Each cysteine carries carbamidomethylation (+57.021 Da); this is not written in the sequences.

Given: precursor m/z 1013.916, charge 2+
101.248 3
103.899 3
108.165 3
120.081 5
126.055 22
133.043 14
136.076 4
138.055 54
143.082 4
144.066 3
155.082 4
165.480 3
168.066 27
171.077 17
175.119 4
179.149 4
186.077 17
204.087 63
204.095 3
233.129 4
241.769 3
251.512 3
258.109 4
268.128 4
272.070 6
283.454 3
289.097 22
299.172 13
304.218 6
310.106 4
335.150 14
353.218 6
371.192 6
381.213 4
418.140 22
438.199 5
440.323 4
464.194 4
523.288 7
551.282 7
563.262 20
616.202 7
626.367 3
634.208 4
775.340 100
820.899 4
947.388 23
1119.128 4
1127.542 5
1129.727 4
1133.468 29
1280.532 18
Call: SECQELFWGDPDVECR
Confidence: 99%
Formula: C85H123N23O31S2
Cleavages seen: 9 of 15
Protein: Laminin subunit beta-1 (LAMB1, P07942)
Position in protein: 1115-1130
Precursor neutral mass: 2025.817 Da
Residues the ladder does not order: S1-E5, G9-D10, P11-D12
Ions assigned: imm(F) = 120.08; imm(C(cam)) = 133.04; y1 = 175.12; y2 = 335.15; internal QEL = 371.19; internal ECQ = 418.14; y3 = 464.19; y4 = 563.26; b5-H2O = 616.20; b5 = 634.21; y6 = 775.34; y8 = 947.39; y9 = 1133.47; y10 = 1280.53

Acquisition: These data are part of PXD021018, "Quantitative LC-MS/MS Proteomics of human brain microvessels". The sample was obtained from Homo sapiens. Digestion: trypsin. The measurements used Q Exactive HF as the mass spectrometer and HCD for fragmentation.